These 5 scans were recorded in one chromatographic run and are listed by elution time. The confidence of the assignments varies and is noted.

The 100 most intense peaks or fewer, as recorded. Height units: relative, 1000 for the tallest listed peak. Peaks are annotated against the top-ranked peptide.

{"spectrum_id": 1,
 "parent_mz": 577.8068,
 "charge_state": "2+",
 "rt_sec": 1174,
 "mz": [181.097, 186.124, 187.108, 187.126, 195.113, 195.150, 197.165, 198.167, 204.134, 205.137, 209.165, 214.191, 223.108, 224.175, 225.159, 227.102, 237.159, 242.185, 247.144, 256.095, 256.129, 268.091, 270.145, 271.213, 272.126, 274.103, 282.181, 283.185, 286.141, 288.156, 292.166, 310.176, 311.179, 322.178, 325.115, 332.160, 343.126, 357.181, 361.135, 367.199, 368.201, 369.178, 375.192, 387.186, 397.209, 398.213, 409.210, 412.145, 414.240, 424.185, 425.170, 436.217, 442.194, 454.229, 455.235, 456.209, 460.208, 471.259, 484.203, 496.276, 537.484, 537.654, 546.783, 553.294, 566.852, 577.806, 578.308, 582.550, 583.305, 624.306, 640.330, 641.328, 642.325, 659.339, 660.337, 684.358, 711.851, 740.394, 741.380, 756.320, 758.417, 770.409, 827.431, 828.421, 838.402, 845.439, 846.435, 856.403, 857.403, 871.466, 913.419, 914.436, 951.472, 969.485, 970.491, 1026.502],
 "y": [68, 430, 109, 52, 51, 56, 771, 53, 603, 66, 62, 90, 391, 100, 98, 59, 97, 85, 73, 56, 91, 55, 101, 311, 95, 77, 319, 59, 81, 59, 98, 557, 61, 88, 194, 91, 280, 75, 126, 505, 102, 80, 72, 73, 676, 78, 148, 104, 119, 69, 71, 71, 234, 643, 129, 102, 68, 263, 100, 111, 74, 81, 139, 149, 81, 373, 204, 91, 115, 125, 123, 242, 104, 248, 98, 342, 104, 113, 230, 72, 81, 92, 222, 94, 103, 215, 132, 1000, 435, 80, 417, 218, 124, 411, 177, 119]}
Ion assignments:
- y2, 310.176
- y3, 397.209
- y4, 496.276
- y5, 583.305
- y6, 684.358
- y8, 856.403
- y9, 969.485
- b4, 471.259
- b6, 659.339
- b7, 758.417
- b8, 845.439
- y2-H2O, 292.166
- y8-H2O, 838.402
- y9-H2O, 951.472
- b2-NH3, 282.181
- b4-NH3, 454.229
- b6-H2O, 641.328
- b7-H2O, 740.394
- b7-NH3, 741.380
- b8-H2O, 827.431
- b8-NH3, 828.421
- a2, 271.213
- p++, 577.806
- internal SV, 187.108
- internal GDT-H2O, 256.095
- internal TSV-H2O, 270.145
- internal GDT, 274.103
- internal IGD, 286.141
- internal TSV, 288.156
- internal GDTS, 361.135
- internal IGDT, 387.186
- b2-NH3 iso1, 283.185
- y2 iso1, 311.179
- y3 iso1, 398.213
- b4-NH3 iso1, 455.235
- p++ iso1, 578.308
- b6 iso1, 660.337
- b8 iso1, 846.435
- y8 iso1, 857.403
- y9 iso1, 970.491
Shortlist:
1. K[+57.0215]IGDTSVSYK	0.45
2. [+57.0215]-KIGDTSVSYK	0.30
3. something unlisted	0.25
Same sequence; the site is what is uncertain.

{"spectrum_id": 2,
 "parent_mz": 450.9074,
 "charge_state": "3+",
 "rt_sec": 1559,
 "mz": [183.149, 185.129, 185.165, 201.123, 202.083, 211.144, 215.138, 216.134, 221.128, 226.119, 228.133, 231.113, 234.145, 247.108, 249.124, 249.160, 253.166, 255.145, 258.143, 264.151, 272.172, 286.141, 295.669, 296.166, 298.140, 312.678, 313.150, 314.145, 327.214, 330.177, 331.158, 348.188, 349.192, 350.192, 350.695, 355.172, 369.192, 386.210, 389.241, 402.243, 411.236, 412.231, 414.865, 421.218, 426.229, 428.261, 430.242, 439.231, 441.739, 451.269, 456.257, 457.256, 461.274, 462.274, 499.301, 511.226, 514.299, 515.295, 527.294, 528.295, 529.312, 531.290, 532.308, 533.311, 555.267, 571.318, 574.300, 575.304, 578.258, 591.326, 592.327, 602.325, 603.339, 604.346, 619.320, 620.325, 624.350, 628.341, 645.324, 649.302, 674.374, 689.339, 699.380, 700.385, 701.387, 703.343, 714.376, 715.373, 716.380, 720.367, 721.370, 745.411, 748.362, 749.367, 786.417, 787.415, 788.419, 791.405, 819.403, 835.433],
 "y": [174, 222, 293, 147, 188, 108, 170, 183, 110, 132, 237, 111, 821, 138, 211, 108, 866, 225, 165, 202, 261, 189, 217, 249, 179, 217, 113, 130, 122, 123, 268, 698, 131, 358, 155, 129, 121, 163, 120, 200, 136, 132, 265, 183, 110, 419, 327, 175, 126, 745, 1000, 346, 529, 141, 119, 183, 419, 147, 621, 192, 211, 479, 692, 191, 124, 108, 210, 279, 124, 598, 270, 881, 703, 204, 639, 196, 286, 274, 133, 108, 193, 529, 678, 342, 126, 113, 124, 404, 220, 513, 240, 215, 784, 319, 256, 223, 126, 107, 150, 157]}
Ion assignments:
- y2, 234.145
- y3, 348.188
- y4, 461.274
- y5, 532.308
- b2, 327.214
- b3, 456.257
- b4, 619.320
- b5, 748.362
- b6, 819.403
- y2-H2O, 216.134
- y3-H2O, 330.177
- y3-NH3, 331.158
- y5-H2O, 514.299
- y5-NH3++, 258.143
- y7-H2O, 714.376
- b3-NH3, 439.231
- a3, 428.261
- a4, 591.326
- a5, 720.367
- a6, 791.405
- internal REYE, 578.258
- y3 iso1, 349.192
- b3 iso1, 457.256
- y4 iso1, 462.274
- y5 iso1, 533.311
- a4 iso1, 592.327
- b4 iso1, 620.325
- a5 iso1, 721.370
- b5 iso1, 749.367
Shortlist:
1. [+57.0215]-LREYEAALNSK	0.60
2. LRE[+57.0215]YEAALNSK	0.10
3. something unlisted	0.30
Same sequence; the site is what is uncertain.

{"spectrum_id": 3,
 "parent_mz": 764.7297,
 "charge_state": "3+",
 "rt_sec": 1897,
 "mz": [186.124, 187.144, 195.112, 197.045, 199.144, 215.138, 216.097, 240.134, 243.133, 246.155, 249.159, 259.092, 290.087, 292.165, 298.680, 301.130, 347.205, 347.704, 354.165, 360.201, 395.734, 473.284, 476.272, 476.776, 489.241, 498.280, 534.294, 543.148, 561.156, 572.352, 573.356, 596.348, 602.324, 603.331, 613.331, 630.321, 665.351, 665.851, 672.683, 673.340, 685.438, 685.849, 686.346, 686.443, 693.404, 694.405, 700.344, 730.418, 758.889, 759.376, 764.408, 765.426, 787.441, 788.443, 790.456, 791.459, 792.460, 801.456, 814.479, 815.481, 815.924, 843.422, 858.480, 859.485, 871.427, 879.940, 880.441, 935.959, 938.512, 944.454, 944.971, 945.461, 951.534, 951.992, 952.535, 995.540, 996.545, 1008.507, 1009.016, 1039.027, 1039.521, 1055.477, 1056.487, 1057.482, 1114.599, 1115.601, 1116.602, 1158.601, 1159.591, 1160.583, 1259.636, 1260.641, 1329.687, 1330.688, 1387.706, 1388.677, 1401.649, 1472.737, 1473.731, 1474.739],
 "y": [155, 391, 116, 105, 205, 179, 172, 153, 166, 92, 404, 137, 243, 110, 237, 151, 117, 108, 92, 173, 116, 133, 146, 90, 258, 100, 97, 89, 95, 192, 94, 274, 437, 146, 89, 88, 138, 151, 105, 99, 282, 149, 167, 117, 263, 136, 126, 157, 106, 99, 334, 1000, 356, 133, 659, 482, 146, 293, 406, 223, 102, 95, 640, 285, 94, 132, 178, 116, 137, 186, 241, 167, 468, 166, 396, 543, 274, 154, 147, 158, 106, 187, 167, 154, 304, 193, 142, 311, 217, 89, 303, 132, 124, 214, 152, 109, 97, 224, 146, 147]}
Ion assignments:
- y2, 246.155
- y3, 360.201
- y4, 489.241
- y5, 602.324
- y6, 787.441
- y7, 858.480
- y8, 995.540
- y8++, 498.280
- y9, 1158.601
- y10, 1259.636
- y10++, 630.321
- y11, 1387.706
- y12++, 758.889
- y14++, 879.940
- y15++, 944.454
- y16++, 1008.507
- b4, 534.294
- y11-NH3++, 685.849
- y14-NH3++, 871.427
- y15-NH3++, 935.959
- b6-NH3, 759.376
- a2, 249.159
- y5 iso1, 603.331
- y11-NH3++ iso1, 686.346
- y6 iso1, 788.443
- y7 iso1, 859.485
- y14++ iso1, 880.441
- y8 iso1, 996.545
- y16++ iso1, 1009.016
- y10 iso1, 1260.641
Shortlist:
1. LYKEELEQTYHAK[+57.0215]LENAR	0.50
2. LYKEELEQTYH[+57.0215]AKLENAR	0.20
3. something unlisted	0.30
Same sequence; the site is what is uncertain.

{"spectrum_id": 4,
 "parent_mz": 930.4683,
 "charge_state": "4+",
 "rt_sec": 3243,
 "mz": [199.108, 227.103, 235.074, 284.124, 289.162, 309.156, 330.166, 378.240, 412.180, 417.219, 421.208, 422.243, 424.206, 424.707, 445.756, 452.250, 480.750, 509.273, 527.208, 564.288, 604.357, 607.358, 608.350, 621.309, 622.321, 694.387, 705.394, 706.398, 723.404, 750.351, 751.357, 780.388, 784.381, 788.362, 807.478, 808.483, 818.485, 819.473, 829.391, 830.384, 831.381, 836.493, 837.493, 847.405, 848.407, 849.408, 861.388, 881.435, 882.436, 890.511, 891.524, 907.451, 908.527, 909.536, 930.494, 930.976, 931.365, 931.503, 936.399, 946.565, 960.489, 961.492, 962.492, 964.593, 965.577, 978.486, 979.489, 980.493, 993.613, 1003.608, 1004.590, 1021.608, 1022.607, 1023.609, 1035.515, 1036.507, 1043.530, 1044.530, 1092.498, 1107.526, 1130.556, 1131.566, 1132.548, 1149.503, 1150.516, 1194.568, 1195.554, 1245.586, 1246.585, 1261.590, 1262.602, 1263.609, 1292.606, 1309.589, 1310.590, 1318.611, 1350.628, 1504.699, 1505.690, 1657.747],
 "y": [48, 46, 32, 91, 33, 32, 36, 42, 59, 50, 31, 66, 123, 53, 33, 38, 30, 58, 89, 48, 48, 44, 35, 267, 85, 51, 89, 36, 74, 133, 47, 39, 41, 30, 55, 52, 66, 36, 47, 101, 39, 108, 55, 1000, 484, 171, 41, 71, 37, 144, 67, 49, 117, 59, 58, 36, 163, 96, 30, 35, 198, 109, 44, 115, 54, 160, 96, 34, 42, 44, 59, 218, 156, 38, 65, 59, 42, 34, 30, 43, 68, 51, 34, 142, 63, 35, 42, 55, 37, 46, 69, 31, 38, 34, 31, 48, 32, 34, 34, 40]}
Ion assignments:
- y2, 289.162
- y3, 417.219
- y4, 564.288
- y5, 621.309
- y6, 750.351
- y7, 847.405
- y7++, 424.206
- y8, 960.489
- y8++, 480.750
- y9, 1107.526
- y10, 1194.568
- y11, 1309.589
- b5, 607.358
- b6, 694.387
- b7, 807.478
- b8, 908.527
- b9, 1021.608
- b11++, 608.350
- y7-H2O, 829.391
- y7-NH3, 830.384
- y9-CH4SO, 1043.530
- y10-CH4SO, 1130.556
- y11-CH4SO, 1245.586
- y27-NH3++, 1504.699
- b8-H2O, 890.511
- b8-H2O++, 445.756
- b9-NH3, 1004.590
- a9, 993.613
- internal PE-CO, 199.108
- internal PE, 227.103
- internal SM[+15.9949], 235.074
- internal PGE, 284.124
- internal PPN, 309.156
- internal PGEQ, 412.180
- internal PPPE, 421.208
- internal PPNL, 422.243
- internal PPEK, 452.250
- internal PPNLS, 509.273
- internal PGEQD, 527.208
- y7++ iso1, 424.707
- y6 iso1, 751.357
- b7 iso1, 808.483
- y7-NH3 iso1, 831.381
- y7 iso1, 848.407
- y7 iso2, 849.408
- b8 iso1, 909.536
- y8 iso1, 961.492
- y8 iso2, 962.492
- b9 iso1, 1022.607
- b9 iso2, 1023.609
- y9-CH4SO iso1, 1044.530
- y10-CH4SO iso1, 1131.566
- y11-CH4SO iso1, 1246.585
- y11 iso1, 1310.590
Shortlist:
1. [+57.0215]-KPPNLSITIPPPEKETQAPGEQDSM[+15.9949]LPEGFQNR	0.55
2. K[+57.0215]PPNLSITIPPPEKETQAPGEQDSM[+15.9949]LPEGFQNR	0.30
3. something unlisted	0.15
Same sequence; the site is what is uncertain.

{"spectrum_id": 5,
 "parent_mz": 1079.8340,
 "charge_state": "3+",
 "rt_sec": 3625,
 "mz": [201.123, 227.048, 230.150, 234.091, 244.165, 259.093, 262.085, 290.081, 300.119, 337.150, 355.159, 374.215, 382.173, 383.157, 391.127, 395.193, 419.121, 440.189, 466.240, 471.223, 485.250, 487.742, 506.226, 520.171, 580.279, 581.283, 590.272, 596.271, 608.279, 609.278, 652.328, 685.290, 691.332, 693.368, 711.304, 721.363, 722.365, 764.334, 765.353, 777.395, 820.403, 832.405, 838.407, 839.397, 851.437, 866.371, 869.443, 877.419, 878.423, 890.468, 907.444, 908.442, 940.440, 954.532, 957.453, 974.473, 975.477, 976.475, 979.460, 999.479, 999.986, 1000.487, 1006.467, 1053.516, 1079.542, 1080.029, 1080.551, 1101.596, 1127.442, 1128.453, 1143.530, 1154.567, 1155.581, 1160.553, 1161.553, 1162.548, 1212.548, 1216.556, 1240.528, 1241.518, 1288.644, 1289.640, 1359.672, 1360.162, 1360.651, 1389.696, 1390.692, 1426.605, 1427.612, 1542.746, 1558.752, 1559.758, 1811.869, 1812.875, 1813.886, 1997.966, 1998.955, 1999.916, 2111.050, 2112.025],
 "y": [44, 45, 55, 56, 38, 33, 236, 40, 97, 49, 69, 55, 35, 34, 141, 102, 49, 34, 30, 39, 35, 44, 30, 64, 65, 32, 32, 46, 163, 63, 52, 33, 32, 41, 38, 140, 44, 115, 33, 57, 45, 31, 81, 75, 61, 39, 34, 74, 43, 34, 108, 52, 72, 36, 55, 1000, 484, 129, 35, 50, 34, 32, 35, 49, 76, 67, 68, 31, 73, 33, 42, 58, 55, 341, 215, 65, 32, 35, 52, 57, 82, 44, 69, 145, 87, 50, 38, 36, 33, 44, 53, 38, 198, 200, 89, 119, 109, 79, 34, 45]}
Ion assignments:
- y3, 374.215
- y6, 764.334
- y7, 877.419
- y8, 974.473
- y8++, 487.742
- y9, 1160.553
- y10, 1288.644
- y11, 1389.696
- y15, 1811.869
- y16, 1997.966
- y16++, 999.479
- y17, 2111.050
- y24++, 1359.672
- b2, 262.085
- b3, 391.127
- b4, 520.171
- b11, 1127.442
- b12, 1240.528
- b13, 1426.605
- y4-H2O, 485.250
- y8-NH3, 957.453
- y9-NH3, 1143.530
- a2, 234.091
- internal TK, 230.150
- internal EE, 259.093
- internal C[+57.0215]E, 290.081
- internal C[+57.0215]EE, 419.121
- internal PASSGA, 471.223
- internal PD[-18.0106]DITK, 652.328
- y7 iso1, 878.423
- y8 iso1, 975.477
- y8 iso2, 976.475
- y16++ iso1, 999.986
- y16++ iso2, 1000.487
- b11 iso1, 1128.453
- y9 iso1, 1161.553
- y9 iso2, 1162.548
- y10 iso1, 1289.640
- y24++ iso1, 1360.162
- y11 iso1, 1390.692
- b13 iso1, 1427.612
- y15 iso1, 1812.875
- y15 iso2, 1813.886
- y16 iso1, 1998.955
Shortlist:
1. TC[+57.0215]EEPASSGAHIWPD[-18.0106]DITKWPIC[+57.0215]TEQAR	0.45
2. TC[+57.0215]EEPASSGAHIWPDD[-18.0106]ITKWPIC[+57.0215]TEQAR	0.45
Same sequence; the site is what is uncertain.

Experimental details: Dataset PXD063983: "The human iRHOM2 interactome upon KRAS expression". Taxonomy: Homo sapiens. Sample details: material: cells (anti-HA immunoprecipitate); genotype: HA-iRhom2 wild type; treatment: KRAS G12V expression; medium: DMEM high glucose with 10% FBS; extract: anti-HA pull-down, on-bead tryptic digest. Cleaved with trypsin. Peptides were fragmented with HCD and the spectra were recorded on Q Exactive.